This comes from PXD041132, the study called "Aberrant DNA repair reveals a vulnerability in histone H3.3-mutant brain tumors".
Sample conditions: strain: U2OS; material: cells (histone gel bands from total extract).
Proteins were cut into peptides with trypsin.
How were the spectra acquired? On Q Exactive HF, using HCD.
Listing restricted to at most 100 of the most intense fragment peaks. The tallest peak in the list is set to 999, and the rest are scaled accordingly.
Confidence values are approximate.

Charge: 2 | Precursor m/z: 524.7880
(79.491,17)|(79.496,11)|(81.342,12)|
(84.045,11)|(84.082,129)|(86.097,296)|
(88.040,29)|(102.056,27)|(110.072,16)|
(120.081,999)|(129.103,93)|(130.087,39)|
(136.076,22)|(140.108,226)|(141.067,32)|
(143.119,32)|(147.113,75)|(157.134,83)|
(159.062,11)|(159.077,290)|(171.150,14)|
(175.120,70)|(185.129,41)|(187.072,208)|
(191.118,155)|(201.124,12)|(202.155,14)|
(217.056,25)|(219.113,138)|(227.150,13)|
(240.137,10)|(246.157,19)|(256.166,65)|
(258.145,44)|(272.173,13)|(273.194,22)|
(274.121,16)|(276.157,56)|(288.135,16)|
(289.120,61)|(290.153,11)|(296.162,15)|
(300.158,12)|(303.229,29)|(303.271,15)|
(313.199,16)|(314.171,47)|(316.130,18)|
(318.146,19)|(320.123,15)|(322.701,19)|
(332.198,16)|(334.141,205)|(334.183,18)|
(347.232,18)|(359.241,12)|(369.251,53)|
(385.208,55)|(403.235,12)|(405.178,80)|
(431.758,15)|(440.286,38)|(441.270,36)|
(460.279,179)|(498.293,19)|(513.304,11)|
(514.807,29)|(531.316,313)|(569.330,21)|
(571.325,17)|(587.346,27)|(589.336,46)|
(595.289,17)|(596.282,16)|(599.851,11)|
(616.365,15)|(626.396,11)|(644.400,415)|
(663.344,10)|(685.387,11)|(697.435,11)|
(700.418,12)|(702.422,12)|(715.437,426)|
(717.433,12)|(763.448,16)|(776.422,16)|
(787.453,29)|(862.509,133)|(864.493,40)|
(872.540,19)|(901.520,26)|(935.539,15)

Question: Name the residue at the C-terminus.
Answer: Lysine [K].

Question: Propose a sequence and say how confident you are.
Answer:
- DAFALAK[+56.0262]EK	90%

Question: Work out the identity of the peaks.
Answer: 84.045 -> Imm-E-H2O, 84.082 -> Imm-K-NH3, 86.097 -> Imm-L/I, 88.040 -> a(1)+, 102.056 -> Imm-E, 120.081 -> Imm-F, 129.103 -> y(1)-H2O+, 130.087 -> y(1)-NH3+, 147.113 -> y(1)+, 157.134 -> AL-CO internal, 159.077 -> a(2)+, 185.129 -> AL internal, 187.072 -> b(2)+, 191.118 -> AF-CO internal, 219.113 -> AF internal, 256.166 -> AK[+56.0262] internal, 258.145 -> y(2)-H2O+, 276.157 -> y(2)+, 290.153 -> AFA internal, 296.162 -> K[+56.0262]E-H2O internal, 314.171 -> K[+56.0262]E internal, 316.130 -> b(3)-H2O+, 322.701 -> y(5)++, 332.198 -> FAL internal, 334.141 -> b(3)+, 369.251 -> LAK[+56.0262] internal, 385.208 -> AK[+56.0262]E internal, 403.235 -> AFAL internal, 405.178 -> b(4)+, 431.758 -> y(7)++, 440.286 -> ALAK[+56.0262] internal, 460.279 -> y(3)+, 498.293 -> LAK[+56.0262]E internal, 513.304 -> y(4)-H2O+, 531.316 -> y(4)+, 644.400 -> y(5)+, 715.437 -> y(6)+, 862.509 -> y(7)+

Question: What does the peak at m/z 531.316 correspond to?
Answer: The ion y(4)+ gives the peak at m/z 531.316; it corresponds to the last 4 residues (AKEK), charge 1+.

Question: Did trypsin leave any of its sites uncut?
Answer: None present.

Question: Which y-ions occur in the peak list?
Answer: y1, y2, y3, y4, y5, y6 and y7.